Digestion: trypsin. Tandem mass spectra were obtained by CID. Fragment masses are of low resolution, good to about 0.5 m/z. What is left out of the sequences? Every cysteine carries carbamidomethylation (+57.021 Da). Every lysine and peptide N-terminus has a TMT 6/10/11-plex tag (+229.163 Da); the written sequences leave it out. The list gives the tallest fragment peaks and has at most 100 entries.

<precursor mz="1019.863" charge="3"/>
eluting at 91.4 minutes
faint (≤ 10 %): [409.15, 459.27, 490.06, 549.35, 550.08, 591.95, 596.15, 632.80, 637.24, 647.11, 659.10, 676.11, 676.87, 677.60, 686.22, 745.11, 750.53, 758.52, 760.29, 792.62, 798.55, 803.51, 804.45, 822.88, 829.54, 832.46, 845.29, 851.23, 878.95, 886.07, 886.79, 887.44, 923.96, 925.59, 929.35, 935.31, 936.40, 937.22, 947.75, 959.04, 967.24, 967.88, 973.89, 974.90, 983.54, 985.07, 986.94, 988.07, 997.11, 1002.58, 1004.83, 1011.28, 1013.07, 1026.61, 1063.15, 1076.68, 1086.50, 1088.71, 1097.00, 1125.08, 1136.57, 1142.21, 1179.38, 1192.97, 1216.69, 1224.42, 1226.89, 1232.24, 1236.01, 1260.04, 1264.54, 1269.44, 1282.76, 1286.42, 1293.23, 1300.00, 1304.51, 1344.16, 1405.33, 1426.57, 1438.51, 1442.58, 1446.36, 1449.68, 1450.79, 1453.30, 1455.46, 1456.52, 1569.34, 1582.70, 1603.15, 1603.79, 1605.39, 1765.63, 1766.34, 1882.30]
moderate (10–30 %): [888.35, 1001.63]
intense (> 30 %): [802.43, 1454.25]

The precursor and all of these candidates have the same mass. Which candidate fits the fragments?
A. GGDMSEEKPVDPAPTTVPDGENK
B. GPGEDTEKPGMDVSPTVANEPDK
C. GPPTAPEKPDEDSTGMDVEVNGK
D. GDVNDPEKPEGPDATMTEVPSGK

Choice A (GGDMSEEKPVDPAPTTVPDGENK). Tally of matched b and y ions: 18 for A, 9 for B, 2 for C and 4 for D.

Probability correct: 0.95
Peak identities: 459.27 is b3+; 676.11 is y4+; 802.43 is b11++; 888.35 is y6+; 1076.68 is b17-H2O++; 1286.42 is y10+; 1603.79 is b11+; 1765.63 is y15+